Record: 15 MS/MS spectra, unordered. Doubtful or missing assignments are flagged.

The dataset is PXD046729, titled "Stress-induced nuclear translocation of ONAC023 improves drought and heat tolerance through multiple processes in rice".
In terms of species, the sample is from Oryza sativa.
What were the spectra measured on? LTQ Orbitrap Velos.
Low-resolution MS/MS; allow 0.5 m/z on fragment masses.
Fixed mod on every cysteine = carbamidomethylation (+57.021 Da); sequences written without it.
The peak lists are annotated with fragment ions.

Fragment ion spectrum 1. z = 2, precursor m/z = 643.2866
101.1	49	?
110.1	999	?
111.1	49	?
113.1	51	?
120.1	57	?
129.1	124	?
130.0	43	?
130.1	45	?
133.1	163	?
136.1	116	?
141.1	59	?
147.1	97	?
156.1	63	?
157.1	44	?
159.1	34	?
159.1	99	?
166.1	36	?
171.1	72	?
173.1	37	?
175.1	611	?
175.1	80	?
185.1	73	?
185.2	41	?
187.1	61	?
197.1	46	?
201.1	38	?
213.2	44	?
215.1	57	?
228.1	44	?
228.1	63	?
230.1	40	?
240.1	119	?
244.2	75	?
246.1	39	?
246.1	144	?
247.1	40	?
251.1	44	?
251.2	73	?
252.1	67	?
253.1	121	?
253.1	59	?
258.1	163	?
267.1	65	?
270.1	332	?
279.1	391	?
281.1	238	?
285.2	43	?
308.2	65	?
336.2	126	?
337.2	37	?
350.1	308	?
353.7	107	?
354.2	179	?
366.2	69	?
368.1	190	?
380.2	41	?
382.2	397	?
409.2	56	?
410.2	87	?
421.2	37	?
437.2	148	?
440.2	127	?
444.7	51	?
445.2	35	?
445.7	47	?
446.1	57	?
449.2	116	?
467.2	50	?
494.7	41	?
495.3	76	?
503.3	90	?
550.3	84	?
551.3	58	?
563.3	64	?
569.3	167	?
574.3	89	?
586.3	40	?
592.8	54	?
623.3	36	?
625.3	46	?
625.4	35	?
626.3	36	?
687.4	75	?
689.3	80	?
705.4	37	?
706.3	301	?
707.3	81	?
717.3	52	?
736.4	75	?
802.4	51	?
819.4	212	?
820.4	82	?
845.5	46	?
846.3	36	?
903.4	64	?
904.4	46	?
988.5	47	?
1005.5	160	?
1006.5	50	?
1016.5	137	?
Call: no reliable match

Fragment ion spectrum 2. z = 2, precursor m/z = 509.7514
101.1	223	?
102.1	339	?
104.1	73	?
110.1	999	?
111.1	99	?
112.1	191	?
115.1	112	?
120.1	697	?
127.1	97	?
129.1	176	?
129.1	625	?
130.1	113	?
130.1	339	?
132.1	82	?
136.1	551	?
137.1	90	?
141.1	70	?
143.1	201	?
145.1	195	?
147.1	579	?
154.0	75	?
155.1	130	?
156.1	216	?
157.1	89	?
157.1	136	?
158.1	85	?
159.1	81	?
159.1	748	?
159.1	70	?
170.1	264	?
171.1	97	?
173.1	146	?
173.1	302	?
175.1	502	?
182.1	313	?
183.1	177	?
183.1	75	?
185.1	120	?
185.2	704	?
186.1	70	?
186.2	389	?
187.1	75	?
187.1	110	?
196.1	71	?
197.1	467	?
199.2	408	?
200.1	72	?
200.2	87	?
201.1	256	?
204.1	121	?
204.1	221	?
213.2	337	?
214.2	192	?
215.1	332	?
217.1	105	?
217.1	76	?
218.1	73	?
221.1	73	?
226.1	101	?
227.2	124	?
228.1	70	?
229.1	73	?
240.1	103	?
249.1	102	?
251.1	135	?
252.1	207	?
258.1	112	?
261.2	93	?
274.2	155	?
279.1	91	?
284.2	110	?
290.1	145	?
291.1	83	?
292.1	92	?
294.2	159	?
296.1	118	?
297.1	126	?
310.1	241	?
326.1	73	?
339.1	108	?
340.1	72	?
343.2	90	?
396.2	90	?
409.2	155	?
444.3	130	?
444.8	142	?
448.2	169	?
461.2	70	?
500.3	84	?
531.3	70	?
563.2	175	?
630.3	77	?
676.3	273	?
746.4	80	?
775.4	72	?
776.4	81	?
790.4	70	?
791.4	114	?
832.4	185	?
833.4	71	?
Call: not identified

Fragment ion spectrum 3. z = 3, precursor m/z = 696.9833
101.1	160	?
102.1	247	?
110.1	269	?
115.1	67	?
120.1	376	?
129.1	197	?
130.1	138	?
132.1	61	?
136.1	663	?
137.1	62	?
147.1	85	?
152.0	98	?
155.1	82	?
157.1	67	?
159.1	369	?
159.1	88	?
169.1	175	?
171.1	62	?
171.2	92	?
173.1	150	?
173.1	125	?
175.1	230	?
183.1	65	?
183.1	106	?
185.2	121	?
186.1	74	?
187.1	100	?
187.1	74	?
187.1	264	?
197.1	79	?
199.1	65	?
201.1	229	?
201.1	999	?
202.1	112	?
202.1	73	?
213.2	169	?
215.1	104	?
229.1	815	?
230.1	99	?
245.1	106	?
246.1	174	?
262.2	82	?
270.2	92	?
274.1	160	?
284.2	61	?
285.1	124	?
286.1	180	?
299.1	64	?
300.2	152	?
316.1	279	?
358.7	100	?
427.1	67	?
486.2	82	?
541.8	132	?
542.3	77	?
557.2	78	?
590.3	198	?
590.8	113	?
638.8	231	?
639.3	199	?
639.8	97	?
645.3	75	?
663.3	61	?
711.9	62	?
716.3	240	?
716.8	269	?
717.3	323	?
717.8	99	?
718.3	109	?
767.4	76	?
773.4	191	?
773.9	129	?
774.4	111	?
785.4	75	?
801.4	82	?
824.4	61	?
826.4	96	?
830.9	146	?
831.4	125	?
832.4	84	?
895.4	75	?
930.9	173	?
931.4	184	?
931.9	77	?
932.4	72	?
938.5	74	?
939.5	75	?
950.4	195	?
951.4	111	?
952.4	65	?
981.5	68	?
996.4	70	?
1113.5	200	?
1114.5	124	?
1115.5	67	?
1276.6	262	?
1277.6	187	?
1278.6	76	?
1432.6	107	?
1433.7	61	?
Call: unidentified

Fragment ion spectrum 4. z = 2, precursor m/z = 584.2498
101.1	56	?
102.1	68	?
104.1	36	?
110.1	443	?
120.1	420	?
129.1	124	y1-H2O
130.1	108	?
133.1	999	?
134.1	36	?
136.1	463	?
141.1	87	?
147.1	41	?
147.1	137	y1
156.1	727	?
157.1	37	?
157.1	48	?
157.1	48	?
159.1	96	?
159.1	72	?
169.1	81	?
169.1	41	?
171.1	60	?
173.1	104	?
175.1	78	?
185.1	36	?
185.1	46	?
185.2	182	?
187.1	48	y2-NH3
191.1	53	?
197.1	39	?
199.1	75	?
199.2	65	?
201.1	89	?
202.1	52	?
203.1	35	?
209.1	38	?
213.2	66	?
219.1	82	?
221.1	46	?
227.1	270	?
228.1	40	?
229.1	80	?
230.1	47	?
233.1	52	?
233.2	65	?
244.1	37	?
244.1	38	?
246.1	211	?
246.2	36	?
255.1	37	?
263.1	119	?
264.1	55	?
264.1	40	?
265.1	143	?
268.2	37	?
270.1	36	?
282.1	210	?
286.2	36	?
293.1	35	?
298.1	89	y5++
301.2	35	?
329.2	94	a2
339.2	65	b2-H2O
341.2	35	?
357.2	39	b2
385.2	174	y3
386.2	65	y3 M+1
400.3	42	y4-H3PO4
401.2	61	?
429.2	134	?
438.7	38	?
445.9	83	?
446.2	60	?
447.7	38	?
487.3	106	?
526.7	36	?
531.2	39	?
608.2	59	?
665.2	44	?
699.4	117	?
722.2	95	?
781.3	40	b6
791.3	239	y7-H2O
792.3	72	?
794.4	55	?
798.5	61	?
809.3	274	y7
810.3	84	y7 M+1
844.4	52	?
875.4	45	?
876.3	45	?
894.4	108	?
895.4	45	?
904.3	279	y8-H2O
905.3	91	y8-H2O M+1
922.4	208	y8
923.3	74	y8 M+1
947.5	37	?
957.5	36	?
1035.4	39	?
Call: Y[Phospho]LVDPIT[Phospho]GK at M+2 (high)
PTMs: phosphorylation on Y1 and phosphorylation on T7
Calculated mass: 1164.4869 Da
Intensity explained: 21%

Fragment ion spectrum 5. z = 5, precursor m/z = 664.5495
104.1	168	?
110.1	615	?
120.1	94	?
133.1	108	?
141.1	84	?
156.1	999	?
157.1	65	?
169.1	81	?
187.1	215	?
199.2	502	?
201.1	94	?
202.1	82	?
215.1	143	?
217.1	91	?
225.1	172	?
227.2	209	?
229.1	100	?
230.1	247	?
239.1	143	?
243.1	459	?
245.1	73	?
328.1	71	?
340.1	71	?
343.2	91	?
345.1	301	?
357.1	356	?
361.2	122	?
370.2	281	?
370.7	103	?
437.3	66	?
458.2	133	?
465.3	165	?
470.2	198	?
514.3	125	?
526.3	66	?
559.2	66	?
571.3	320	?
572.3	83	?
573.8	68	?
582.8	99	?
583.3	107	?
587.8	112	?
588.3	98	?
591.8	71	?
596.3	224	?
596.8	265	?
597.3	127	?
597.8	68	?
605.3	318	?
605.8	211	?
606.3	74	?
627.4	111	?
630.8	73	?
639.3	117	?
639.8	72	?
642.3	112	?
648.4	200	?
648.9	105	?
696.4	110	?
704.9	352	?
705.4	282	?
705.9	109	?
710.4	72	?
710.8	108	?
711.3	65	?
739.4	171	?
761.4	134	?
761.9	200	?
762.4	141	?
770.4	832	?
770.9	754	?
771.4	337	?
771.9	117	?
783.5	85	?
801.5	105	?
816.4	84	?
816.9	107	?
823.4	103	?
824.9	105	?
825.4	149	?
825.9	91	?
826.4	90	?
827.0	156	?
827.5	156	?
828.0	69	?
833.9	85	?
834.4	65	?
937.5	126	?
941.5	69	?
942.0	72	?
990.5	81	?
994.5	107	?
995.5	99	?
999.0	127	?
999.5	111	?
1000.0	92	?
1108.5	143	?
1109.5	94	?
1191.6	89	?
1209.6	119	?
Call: no reliable match

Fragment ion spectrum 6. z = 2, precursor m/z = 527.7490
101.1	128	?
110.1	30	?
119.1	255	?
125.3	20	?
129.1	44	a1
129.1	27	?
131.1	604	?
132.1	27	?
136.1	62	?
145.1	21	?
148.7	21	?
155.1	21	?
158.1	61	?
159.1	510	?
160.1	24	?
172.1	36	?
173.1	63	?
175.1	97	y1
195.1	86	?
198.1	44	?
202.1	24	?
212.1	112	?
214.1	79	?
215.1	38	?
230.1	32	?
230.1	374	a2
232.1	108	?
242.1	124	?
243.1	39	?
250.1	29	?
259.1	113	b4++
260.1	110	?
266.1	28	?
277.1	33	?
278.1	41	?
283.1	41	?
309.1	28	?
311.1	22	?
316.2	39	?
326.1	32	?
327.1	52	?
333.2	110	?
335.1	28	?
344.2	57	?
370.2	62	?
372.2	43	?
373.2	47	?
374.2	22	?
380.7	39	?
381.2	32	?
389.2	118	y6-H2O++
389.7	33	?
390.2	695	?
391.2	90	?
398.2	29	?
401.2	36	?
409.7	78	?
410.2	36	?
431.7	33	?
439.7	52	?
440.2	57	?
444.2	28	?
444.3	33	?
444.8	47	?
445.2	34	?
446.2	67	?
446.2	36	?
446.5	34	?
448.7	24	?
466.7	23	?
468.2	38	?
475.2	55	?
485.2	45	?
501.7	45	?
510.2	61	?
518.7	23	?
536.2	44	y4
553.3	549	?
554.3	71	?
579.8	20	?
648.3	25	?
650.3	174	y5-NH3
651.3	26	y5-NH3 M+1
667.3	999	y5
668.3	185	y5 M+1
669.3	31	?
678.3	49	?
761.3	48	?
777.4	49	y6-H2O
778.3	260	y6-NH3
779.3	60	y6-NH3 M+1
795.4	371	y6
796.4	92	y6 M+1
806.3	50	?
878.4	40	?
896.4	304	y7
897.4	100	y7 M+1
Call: RTQMS[Phospho]PPR at M+2 (moderate)

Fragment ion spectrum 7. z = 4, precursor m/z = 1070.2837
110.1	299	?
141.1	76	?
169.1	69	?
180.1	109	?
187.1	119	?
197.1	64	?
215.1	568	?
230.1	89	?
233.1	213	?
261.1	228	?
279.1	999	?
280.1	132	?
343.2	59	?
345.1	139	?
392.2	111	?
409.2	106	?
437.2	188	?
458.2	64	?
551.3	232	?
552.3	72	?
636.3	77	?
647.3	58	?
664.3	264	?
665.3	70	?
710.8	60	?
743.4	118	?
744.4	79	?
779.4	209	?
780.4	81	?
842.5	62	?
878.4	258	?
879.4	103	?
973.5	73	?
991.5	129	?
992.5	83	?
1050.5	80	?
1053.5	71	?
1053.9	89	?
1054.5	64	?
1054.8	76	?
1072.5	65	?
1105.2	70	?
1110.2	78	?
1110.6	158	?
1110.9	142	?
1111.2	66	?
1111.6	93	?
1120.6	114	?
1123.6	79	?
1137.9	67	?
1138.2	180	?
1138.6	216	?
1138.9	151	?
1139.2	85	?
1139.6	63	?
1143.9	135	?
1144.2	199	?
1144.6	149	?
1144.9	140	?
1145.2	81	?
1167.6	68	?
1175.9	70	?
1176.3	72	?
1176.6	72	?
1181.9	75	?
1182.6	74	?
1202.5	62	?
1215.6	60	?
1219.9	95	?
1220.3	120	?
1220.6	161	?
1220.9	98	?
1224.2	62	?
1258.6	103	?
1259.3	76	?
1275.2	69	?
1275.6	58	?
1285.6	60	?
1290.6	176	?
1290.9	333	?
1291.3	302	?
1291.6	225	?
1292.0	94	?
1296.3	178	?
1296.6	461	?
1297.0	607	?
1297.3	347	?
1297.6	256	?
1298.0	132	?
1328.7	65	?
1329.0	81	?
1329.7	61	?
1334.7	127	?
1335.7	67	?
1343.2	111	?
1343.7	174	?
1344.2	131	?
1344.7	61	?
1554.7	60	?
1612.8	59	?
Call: none found

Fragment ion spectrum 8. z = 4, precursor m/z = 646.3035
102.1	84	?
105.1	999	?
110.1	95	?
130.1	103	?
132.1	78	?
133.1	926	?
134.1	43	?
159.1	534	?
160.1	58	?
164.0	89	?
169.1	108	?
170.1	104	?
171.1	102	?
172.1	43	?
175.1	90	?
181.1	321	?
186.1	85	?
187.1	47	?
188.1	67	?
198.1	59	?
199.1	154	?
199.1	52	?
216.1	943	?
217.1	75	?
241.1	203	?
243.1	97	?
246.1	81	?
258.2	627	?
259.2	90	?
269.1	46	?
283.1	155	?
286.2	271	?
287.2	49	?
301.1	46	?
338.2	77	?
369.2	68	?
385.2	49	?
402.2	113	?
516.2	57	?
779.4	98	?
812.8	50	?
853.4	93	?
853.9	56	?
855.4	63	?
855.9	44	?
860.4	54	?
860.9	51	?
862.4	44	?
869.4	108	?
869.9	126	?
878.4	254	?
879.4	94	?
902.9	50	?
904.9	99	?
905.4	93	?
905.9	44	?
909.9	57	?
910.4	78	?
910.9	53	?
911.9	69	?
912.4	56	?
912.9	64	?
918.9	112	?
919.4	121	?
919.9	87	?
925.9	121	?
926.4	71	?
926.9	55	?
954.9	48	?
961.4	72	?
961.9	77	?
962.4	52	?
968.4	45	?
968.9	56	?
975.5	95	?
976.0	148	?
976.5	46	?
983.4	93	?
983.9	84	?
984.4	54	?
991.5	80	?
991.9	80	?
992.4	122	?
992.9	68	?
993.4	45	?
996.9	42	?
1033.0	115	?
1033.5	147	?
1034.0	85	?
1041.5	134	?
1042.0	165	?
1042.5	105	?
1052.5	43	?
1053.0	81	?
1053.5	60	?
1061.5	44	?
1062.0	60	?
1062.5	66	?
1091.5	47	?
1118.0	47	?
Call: no reliable match

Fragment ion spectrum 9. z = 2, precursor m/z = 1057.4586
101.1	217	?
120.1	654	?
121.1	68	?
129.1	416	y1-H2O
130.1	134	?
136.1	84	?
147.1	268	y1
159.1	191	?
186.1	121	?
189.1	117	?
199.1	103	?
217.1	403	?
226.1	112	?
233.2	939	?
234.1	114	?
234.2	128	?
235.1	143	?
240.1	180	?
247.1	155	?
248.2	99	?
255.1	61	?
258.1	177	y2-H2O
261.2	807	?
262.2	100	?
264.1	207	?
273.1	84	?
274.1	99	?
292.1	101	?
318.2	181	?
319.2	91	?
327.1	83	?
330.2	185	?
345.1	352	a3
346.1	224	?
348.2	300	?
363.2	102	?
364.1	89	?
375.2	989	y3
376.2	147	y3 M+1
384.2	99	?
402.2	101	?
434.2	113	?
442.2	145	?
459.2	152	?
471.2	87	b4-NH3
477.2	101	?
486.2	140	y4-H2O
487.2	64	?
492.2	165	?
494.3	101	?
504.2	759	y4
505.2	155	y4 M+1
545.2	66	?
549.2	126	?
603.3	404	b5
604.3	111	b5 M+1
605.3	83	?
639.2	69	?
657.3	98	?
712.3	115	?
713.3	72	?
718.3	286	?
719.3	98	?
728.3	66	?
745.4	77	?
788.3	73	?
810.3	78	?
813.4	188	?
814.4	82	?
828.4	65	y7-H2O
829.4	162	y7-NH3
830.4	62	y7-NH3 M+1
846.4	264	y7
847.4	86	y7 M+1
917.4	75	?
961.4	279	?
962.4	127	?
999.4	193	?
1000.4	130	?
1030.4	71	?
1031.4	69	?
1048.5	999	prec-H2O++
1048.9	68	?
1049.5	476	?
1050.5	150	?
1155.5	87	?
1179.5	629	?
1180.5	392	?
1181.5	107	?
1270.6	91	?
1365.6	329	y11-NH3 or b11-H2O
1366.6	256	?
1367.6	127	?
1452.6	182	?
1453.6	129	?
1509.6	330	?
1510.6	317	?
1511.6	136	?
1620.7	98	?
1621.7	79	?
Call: EQ[Deamidated]NDDEKLQS[Phospho]DLNEVEK (moderate); or EQN[Deamidated]DDEKLQS[Phospho]DLNEVEK (very low)

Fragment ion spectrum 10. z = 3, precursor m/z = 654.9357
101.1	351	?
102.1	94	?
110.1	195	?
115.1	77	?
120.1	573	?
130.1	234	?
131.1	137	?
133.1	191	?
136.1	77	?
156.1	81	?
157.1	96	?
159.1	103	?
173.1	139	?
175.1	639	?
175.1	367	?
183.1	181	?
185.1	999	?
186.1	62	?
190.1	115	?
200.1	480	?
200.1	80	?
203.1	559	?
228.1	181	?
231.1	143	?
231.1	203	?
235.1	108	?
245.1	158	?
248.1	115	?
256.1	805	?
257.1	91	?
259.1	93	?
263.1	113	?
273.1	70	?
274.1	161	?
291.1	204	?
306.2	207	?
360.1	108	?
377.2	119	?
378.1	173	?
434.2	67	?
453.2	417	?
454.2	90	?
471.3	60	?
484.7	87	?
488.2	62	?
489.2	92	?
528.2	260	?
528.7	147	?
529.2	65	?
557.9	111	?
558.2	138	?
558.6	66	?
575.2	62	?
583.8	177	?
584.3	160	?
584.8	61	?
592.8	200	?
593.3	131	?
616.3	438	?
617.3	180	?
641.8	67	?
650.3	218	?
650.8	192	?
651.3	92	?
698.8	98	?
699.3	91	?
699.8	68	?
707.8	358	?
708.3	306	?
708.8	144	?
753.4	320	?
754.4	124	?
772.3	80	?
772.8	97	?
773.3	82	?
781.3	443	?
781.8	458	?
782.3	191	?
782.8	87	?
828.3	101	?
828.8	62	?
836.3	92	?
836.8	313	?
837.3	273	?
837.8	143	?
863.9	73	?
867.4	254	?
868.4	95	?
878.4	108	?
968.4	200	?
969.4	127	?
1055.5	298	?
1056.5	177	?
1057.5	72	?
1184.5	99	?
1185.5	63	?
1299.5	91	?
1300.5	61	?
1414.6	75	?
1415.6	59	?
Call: not identified

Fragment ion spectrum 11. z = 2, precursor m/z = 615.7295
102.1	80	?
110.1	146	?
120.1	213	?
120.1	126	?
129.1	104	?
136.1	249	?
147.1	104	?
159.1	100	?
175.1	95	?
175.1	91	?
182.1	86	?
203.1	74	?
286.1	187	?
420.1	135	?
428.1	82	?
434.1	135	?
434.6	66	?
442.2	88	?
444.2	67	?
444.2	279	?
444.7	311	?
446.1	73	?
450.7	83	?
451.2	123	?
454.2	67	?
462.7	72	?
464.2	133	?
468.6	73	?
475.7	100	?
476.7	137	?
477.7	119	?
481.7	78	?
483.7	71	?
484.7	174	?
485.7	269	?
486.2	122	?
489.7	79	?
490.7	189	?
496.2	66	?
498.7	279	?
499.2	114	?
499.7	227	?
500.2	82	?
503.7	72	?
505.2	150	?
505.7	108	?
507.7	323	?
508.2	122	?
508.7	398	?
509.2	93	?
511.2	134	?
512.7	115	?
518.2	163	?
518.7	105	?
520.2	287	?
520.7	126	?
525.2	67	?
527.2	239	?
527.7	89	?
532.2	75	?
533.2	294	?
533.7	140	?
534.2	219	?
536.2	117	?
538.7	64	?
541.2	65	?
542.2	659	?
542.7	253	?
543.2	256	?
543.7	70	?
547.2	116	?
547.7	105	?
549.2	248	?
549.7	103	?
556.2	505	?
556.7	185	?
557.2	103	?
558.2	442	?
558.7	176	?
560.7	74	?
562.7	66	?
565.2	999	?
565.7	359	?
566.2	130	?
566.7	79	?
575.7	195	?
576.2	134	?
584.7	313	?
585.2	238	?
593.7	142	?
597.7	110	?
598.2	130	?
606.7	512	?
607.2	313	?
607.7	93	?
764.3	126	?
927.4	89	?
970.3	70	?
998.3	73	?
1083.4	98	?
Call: no confident match

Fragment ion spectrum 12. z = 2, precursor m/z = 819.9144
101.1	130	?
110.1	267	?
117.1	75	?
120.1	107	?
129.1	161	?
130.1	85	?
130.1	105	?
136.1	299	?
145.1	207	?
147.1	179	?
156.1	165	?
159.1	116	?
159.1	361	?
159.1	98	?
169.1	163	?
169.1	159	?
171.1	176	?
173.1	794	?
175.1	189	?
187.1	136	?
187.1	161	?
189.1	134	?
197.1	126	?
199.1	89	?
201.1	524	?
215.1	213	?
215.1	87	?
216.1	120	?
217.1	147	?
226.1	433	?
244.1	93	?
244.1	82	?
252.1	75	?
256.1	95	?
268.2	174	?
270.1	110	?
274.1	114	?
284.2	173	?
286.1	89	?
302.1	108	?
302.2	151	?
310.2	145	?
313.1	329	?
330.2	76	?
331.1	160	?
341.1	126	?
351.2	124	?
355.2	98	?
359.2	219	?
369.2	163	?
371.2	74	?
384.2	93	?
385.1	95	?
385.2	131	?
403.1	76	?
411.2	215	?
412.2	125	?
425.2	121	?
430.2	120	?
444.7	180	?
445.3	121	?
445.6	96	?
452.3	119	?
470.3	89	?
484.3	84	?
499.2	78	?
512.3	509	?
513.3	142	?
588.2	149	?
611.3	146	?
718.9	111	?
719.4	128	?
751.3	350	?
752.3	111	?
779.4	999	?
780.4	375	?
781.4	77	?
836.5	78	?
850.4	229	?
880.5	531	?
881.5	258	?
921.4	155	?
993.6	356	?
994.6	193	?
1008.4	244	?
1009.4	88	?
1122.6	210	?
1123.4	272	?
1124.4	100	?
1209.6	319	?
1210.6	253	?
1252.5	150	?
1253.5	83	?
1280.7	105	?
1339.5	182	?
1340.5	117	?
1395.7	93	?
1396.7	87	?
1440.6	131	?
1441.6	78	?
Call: no confident match

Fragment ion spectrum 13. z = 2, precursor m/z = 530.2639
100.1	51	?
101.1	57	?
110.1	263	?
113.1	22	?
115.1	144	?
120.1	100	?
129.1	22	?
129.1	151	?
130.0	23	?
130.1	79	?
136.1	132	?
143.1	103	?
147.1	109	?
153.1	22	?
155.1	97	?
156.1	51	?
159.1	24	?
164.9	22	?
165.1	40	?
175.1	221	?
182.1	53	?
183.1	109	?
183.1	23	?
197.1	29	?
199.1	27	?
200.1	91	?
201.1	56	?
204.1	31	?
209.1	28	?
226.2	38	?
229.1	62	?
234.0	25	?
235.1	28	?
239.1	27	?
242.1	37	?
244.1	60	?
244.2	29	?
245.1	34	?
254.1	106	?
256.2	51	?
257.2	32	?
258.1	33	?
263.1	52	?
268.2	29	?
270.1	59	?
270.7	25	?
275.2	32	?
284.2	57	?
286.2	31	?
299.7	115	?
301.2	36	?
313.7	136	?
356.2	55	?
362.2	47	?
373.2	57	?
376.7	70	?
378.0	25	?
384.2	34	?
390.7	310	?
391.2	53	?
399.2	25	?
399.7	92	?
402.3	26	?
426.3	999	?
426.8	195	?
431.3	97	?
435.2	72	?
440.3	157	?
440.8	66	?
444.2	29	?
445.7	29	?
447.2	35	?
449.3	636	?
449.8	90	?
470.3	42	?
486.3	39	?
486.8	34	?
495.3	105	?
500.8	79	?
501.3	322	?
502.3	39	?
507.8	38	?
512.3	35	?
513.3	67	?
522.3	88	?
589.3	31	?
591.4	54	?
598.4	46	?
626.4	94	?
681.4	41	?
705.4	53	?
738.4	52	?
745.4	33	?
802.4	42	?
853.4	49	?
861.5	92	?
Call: unknown

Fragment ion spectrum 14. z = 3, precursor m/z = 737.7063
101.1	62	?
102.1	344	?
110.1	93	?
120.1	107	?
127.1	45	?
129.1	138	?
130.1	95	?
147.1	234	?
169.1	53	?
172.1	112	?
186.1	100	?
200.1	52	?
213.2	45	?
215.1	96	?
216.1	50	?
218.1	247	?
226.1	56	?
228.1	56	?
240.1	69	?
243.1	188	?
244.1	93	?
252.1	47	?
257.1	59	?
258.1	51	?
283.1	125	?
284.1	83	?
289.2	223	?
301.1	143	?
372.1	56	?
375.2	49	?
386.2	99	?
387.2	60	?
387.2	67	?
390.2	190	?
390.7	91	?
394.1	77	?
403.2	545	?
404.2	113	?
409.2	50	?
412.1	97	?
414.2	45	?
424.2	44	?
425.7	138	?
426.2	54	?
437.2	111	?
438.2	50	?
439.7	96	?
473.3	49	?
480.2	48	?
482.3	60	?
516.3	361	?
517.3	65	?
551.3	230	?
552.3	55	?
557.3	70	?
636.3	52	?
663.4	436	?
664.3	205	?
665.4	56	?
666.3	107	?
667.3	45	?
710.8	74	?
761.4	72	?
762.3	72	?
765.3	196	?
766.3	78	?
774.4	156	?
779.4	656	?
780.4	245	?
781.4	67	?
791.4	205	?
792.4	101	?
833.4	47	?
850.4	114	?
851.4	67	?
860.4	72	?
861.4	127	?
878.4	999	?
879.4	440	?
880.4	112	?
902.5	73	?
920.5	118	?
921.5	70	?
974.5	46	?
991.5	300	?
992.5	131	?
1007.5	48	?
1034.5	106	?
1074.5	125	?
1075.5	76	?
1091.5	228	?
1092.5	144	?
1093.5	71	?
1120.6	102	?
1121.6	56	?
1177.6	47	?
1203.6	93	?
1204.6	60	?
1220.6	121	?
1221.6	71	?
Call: no peptide assigned

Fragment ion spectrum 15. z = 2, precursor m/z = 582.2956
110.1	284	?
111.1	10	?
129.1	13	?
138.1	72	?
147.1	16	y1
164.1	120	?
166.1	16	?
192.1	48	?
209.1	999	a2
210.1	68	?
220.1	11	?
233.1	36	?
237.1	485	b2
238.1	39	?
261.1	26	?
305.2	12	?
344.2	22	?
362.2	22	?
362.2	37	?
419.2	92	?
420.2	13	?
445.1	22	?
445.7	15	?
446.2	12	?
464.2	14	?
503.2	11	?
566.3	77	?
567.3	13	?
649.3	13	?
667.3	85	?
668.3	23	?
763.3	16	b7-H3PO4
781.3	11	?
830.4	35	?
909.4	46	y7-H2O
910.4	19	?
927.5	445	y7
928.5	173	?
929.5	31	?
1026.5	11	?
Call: HVERTGT[Phospho]RK (low); or HVERT[Phospho]GTRK (very low)